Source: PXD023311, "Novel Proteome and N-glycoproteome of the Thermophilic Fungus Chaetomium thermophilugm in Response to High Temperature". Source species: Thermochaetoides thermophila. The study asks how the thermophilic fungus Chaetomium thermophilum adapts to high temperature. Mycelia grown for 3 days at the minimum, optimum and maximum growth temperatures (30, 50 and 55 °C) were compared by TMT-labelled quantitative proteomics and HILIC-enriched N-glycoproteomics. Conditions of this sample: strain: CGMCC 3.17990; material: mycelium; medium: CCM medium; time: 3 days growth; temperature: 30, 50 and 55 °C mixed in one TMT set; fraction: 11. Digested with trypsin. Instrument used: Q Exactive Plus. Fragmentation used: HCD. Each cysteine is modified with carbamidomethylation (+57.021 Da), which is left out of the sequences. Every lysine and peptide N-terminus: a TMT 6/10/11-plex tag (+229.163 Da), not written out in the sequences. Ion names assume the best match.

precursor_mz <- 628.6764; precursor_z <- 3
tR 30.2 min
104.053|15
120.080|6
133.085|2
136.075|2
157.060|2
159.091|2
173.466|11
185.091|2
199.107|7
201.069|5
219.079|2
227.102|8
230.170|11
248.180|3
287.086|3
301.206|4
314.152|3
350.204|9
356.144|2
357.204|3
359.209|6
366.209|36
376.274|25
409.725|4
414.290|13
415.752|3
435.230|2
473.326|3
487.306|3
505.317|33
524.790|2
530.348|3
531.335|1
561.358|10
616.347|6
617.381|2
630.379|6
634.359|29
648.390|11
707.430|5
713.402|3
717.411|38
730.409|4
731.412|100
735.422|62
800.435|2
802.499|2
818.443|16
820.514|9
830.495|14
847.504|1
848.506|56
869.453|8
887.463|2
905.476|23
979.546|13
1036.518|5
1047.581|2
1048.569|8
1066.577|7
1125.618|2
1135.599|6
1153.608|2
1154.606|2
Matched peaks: 376.274 is y1 +K; 505.317 is y2 +E; 634.359 is y3 +E; 731.412 is y4 +P; 366.209 is y4^2; 818.443 is y5 +S; 409.725 is y5^2; 905.476 is y6 +S; 1036.518 is y7 +M; 301.206 is b1 +A; 414.290 is b2 +I; 561.358 is b3 +F; 648.390 is b4 +S; 735.422 is b5 +S; 848.506 is b6 +L; 979.546 is b7 +M; 1066.577 is b8 +S; 1153.608 is b9 +S; 487.306 is y2-H2O; 616.347 is y3-H2O; 713.402 is y4-H2O; 357.204 is y4-H2O^2; 800.435 is y5-H2O; 887.463 is y6-H2O; 630.379 is b4-H2O; 717.411 is b5-H2O; 830.495 is b6-H2O; 1048.569 is b8-H2O; 1135.599 is b9-H2O; 707.430 is a5; 820.514 is a6; 1125.618 is a9; 185.091 is int. SP; 199.107 is int. PE-CO; 201.069 is int. MS-H2O; 219.079 is int. MS; 227.102 is int. PE; 356.144 is int. PEE; 104.053 is immonium M; 120.080 is immonium F; 230.170 is cleaved tag; 1154.606 is b9 M+1
Matches:
* AIFSSLMSSPEEK - 0.99
Matched intensity: 89%; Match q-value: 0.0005; Protein: Mannose-6-phosphate isomerase (CTHT_0040500, G0SA00); Residues: 200-212; Precursor neutral mass: 1883.007 Da